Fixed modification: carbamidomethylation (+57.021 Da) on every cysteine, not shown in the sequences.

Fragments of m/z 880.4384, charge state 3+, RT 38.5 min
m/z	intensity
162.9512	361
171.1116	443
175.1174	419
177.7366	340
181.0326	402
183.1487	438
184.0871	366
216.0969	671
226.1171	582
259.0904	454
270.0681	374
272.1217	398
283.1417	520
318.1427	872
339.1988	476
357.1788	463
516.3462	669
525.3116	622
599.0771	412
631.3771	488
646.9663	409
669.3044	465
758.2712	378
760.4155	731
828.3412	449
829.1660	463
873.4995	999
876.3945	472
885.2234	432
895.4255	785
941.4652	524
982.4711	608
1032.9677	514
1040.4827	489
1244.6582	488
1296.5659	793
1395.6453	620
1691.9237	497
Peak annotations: 516.3462 is y4 | 631.3771 is y5 | 760.4155 is y6 | 873.4995 is y7 | 895.4255 is b7 | 982.4711 is b8 | 1244.6582 is y10 | 1296.5659 is b11 | 1395.6453 is b12
Peptide call: KYNFDNLSQADVEELIEDKLQK
Assignment confidence: 0.90
Other possibilities: none
Mods: none | Formula: C116H183N29O41 | Calculated mass: 2638.3126 Da | Explained intensity: 31% | Protein: DNA topoisomerase 1 (topA, A5FIU3) | Location: 734-755 | Measured neutral mass: 2638.293 Da

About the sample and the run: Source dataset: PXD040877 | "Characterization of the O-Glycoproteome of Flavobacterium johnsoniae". Organism(s): Flavobacterium johnsoniae UW101. Recorded for this sample: strain: UW101; material: soluble fraction; extract: SDS-PAGE gel bands, trypsin digest. Protein cleavage by trypsin. The instrument was Orbitrap Fusion Lumos.